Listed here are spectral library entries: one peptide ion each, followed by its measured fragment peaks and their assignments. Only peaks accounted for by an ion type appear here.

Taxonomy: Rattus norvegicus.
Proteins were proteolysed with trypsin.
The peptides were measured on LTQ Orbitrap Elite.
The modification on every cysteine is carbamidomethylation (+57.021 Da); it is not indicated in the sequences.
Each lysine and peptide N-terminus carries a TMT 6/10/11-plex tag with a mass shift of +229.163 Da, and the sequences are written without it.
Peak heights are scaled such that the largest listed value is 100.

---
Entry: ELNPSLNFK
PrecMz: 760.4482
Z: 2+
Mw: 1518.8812
x: [185.092,228.136,230.170,331.218,359.213,376.275,412.220,444.301,472.297,523.345,558.345,586.340,637.387,683.396,750.471,751.938,770.427,934.556,1048.600]
abundance: [4,3,100,22,53,33,5,12,27,14,17,59,18,3,10,13,9,42,10]
annotation: ["int PS","int LN","cleaved tag","a_1","b_1","y_1","int LNPS","a_2","b_2","y_2","a_3","b_3","y_3","b_4","y_4","precursor-NH3 2+","b_5","y_6","y_7"]
Probability: 99%